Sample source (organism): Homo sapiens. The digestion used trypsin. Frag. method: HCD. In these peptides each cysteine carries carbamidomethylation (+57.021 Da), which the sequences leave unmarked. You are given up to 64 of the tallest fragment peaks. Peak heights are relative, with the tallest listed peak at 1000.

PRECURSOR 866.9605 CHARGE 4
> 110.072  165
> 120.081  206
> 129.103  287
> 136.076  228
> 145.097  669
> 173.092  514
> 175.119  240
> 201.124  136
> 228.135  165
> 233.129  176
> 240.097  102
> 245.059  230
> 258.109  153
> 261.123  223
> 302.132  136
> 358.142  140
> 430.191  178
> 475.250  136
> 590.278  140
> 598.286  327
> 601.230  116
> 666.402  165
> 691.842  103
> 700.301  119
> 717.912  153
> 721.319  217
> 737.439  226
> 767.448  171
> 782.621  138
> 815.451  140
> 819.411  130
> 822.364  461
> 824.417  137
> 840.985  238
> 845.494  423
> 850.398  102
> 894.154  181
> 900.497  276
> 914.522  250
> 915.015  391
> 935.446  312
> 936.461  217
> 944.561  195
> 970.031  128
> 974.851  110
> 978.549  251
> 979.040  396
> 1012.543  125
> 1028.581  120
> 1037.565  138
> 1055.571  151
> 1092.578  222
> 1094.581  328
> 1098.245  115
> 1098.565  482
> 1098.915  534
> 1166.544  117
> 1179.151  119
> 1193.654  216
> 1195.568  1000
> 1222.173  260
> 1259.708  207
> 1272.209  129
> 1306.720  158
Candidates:
1. TAEQINEHVSGPFVQFFVKIVGHYASYIKR, probability 0.99
PTMs: none
Elemental formula: C162H242N42O43
Explained intensity: 43%
Cleavages seen: 19 of 29
Taxon: Homo sapiens
Order not fixed by the main ion series: T1-A2, N6-V9, S10-G11, P12-V14, S26-K29
Assigned peaks: {"175.119": "y1", "666.402": "y5", "737.439": "y6", "900.497": "y7", "1037.565": "y8", "1094.581": "y9", "1193.654": "y10", "1306.720": "y11", "717.912": "y12^2", "767.448": "y13^2", "840.985": "y14^2", "914.522": "y15^2", "978.549": "y16^2", "1222.173": "y21^2", "974.851": "y25^3", "1012.543": "y26^3", "1098.245": "y28^3", "173.092": "b2", "302.132": "b3", "430.191": "b4", "1166.544": "b11", "819.411": "b15^2", "970.031": "y16-NH3^2", "145.097": "a2", "228.135": "internal IN", "240.097": "internal EQ-H2O", "258.109": "internal EQ", "110.072": "Imm-H", "120.081": "Imm-F", "136.076": "Imm-Y"}